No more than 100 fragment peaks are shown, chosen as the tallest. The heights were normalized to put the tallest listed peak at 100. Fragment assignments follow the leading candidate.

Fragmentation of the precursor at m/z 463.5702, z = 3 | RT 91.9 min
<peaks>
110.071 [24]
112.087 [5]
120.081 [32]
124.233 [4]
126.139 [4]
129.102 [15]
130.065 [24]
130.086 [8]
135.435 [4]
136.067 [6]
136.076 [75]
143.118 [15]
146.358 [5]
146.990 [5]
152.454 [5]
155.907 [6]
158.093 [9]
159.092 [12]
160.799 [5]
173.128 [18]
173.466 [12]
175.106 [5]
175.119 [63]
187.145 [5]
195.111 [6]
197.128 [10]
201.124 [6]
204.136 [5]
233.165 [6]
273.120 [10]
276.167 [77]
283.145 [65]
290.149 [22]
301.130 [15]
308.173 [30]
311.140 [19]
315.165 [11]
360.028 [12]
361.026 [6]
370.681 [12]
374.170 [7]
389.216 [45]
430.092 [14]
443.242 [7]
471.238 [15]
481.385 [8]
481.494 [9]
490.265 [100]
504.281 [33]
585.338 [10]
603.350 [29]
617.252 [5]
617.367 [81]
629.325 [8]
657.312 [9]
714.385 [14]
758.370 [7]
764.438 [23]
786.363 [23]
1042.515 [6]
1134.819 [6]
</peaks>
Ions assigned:
110.071	immonium H
112.087	immonium R-NH3
136.076	immonium Y
143.118	a2
158.093	y1-NH3
159.092	immonium W
173.128	internal-TV-CO
175.119	y1
195.111	y3^2
201.124	internal-TV
273.120	y2-NH3
290.149	y2
301.130	internal-HY
308.173	b3
389.216	y3
443.242	a4
471.238	b4
490.265	y4
585.338	y5-H2O
603.350	y5
629.325	a5
657.312	b5
714.385	y6-H2O
758.370	a6
786.363	b6
Possible sequences: {"GIHYWELTVDR": "99%"}
Mods: none
Elemental formula: C64H93N17O18
Theoretical neutral mass: 1387.6884 Da
Cleavages seen: 8 of 10
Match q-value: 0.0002
From protein: E3 ubiquitin-protein ligase TRIM9 (TRIM9, Q9C026)
Protein positions: 577-587

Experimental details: In terms of species, the sample is from Homo sapiens. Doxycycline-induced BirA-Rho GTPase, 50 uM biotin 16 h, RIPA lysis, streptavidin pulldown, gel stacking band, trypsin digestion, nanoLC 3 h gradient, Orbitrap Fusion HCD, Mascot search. Proteins were subjected to digestion with trypsin. The experiment used Orbitrap Fusion as its mass spectrometer.